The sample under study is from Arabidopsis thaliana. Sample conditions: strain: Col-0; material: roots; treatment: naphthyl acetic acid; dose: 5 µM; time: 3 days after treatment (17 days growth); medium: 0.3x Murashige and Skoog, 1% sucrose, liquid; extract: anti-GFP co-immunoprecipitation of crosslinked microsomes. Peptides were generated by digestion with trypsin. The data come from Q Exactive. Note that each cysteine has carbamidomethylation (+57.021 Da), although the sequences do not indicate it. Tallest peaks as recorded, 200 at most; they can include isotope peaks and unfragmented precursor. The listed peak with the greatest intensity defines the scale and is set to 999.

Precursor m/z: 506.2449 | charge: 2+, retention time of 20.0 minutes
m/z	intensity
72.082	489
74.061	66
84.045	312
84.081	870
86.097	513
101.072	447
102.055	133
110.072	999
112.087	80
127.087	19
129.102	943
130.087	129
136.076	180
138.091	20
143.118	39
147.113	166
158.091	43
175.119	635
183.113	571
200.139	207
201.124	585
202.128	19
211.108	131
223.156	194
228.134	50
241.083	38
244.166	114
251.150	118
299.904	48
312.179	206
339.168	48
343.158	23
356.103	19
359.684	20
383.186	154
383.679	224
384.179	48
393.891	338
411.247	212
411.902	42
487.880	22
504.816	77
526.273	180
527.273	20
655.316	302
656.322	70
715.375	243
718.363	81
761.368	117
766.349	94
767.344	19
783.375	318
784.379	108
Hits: {"EVQEDVHR": "high"}
Chemical formula: C41H66N14O16 | Monoisotopic mass: 1010.4781 Da | Mass error: -2.8 ppm | Explained intensity: 55% | Bond coverage: 6 of 7 | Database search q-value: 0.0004 | Order not fixed by the main ion series: E1-V2
Assigned peaks: 72.082 imm. V, 84.045 imm. E-H2O, 101.072 imm. Q, 102.055 a1+, 110.072 imm. H, 112.087 imm. R-NH3, 158.091 y1-NH3+, 175.119 y1+, 200.139 VQ-CO internal, 201.124 a2+, 202.128 a2+ iso1, 211.108 b2-H2O+, 228.134 VQ internal, 312.179 y2+, 339.168 b3-H2O+, 383.186 y6-H2O++, 383.679 y6-NH3++, 384.179 y6-NH3++ iso1, 411.247 y3+, 526.273 y4+, 527.273 y4+ iso1, 655.316 y5+, 656.322 y5+ iso1, 766.349 y6-NH3+, 783.375 y6+, 784.379 y6+ iso1